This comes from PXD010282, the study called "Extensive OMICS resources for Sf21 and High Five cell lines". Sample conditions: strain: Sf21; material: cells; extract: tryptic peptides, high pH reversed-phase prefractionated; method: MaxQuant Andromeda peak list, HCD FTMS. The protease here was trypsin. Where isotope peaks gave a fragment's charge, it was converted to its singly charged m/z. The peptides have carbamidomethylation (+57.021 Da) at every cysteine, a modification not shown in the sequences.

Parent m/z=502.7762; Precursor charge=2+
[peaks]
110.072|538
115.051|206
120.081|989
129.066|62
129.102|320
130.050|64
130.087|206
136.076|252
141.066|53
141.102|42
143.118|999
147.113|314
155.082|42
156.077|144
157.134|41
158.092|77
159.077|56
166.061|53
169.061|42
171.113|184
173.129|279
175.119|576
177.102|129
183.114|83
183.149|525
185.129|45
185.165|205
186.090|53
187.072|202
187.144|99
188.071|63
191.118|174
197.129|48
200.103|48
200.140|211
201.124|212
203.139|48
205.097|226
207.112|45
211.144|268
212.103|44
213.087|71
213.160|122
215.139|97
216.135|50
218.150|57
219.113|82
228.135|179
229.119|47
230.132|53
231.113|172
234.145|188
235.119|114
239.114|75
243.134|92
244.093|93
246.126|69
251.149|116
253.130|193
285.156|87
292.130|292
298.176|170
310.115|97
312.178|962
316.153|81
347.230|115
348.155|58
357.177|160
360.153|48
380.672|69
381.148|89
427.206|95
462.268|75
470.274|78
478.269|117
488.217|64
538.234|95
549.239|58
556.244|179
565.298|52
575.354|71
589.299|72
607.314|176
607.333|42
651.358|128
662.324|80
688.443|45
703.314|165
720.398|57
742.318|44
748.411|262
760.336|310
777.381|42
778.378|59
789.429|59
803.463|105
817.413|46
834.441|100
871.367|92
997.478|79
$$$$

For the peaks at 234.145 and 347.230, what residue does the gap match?
The gap equals 113.085 and corresponds to leucine or isoleucine (L/I), which has a residue mass of 113.084.

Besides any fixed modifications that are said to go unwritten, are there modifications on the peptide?
The answer is no.

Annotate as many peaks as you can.
147.113 y1, 234.145 y2, 347.230 y3, 478.269 y4, 607.314 y5, 720.398 y6, 834.441 y7, 171.113 b2, 285.156 b3, 129.102 y1-H2O, 130.087 y1-NH3, 216.135 y2-H2O, 589.299 y5-H2O, 817.413 y7-NH3, 143.118 a2

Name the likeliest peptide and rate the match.
GINIEMLSK
Assignment confidence: confident, 99%